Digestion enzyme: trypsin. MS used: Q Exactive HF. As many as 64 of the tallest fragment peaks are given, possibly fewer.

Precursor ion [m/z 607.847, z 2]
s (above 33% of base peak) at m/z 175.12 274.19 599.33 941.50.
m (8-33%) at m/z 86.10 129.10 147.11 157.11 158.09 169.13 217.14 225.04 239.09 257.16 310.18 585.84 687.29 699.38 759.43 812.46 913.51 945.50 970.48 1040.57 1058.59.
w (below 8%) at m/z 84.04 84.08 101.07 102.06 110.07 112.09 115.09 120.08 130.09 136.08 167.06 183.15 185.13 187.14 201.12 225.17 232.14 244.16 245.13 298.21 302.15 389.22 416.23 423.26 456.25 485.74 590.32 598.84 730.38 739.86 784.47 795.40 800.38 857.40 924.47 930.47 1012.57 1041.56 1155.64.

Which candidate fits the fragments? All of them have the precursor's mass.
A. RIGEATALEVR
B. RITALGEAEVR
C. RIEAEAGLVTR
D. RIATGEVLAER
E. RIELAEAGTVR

Final answer: A, RIGEATALEVR. Compare the matched b and y ions: 10 for A, 8 for B, 4 for C, 4 for D and 6 for E.

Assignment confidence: 99%
Peak identities:
84.04  immonium E-H2O
86.10  immonium L/I
102.06  immonium E
112.09  immonium R-NH3
157.11  y(1)-H2O
158.09  y(1)-NH3
175.12  y(1)
185.13  int AL
257.16  y(2)-NH3
274.19  y(2)
456.25  b(4)
598.84  precursor-H2O²⁺
599.33  precursor-NH3²⁺
699.38  b(7)
759.43  y(7)
812.46  b(8)
913.51  a(9)
924.47  b(9)-NH3
941.50  b(9)
945.50  y(9)
1012.57  a(10)
1040.57  b(10)
1041.56  y(10)-NH3
1058.59  y(10)